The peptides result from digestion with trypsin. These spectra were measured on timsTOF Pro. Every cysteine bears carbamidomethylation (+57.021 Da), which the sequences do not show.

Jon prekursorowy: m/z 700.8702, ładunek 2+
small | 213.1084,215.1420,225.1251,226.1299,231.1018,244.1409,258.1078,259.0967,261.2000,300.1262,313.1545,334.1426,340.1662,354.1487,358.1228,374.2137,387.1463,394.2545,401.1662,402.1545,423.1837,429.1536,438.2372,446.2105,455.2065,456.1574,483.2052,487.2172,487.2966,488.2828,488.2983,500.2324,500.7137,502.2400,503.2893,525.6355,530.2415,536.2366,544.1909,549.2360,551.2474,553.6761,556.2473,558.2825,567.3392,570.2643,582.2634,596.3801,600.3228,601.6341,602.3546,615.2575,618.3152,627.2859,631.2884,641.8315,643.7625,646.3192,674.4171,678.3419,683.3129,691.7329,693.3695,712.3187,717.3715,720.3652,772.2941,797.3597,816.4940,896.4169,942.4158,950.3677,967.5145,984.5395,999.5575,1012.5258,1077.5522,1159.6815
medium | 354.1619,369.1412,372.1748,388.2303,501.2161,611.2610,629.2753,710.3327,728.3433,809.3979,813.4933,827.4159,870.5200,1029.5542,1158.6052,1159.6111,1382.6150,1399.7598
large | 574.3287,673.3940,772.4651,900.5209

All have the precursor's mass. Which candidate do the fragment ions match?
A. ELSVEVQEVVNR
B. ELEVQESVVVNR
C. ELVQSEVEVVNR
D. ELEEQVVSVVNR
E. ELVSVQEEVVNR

Answer: D, ELEEQVVSVVNR. Series b and y, matched ions: 4 for A, 7 for B, 3 for C, 12 for D and 3 for E.

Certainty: 99%
Ions assigned: 225.13 [b2-H2O+], 258.11 [internal EQ], 354.16 [b3-H2O+], 369.14 [internal EEQ-H2O], 372.17 [b3+], 387.15 [internal EEQ], 388.23 [y3+], 483.21 [b4-H2O+], 487.30 [y4+], 500.23 [internal LEEQ], 501.22 [b4+], 574.33 [y5+], 611.26 [b5-H2O+], 629.28 [b5+], 673.39 [y6+], 710.33 [b6-H2O+], 728.34 [b6+], 772.47 [y7+], 809.40 [b7-H2O+], 827.42 [b7+], 900.52 [y8+], 1158.61 [y10+], 1159.61 [y10+ 13C]